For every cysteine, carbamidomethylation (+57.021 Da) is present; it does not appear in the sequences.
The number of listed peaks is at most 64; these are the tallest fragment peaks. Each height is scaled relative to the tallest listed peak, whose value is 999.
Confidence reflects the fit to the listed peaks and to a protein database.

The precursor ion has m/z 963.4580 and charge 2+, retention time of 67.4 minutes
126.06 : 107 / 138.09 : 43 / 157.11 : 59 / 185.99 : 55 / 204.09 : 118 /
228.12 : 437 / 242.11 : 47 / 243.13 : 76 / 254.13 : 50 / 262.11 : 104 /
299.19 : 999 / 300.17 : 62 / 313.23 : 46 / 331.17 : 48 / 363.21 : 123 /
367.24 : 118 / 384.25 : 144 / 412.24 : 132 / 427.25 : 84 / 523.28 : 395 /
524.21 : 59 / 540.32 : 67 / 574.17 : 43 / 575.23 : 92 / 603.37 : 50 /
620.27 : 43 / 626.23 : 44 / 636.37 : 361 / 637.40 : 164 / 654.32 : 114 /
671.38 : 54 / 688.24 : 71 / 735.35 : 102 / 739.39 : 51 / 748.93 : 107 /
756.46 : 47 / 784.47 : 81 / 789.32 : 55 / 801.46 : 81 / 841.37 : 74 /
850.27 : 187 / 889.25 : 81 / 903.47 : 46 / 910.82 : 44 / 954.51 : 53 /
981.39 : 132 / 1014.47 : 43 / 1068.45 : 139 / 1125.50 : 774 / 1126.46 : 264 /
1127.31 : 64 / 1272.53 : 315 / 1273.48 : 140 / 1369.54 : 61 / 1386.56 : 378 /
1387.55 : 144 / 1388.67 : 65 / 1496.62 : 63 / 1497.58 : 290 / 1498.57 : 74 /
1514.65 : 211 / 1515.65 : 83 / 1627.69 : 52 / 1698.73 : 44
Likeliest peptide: LNAIQNFGSMDVLCTDK
Posterior probability: 0.99
Theoretical neutral mass: 1924.9023 Da
Mass error: -0.4 ppm
Assigned peaks:
228.12 b2
262.11 y2
299.19 b3
363.21 y3
384.25 a4
412.24 b4
523.28 y4 or b5-NH3
540.32 b5
626.23 a6
636.37 y5 or b6-H2O
654.32 b6
735.35 y6
748.93 y13-H2O 2+
784.47 b7-NH3
801.46 b7
841.37 b8-NH3
850.27 y7 or y15 2+
954.51 precursor-H2O 2+
981.39 y8
1068.45 y9
1125.50 y10
1126.46 y10 13C
1272.53 y11
1273.48 y11 13C
1369.54 y12-NH3
1386.56 y12
1387.55 y12 13C
1496.62 y13-H2O
1497.58 y13-NH3
1498.57 y13-NH3 13C
1514.65 y13
1515.65 y13 13C
1627.69 y14
1698.73 y15

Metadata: The proteins were cleaved with trypsin. The peptide ions were fragmented by HCD; the mass spectrometer was Orbitrap Fusion. Fragment tolerance: 0.5 m/z.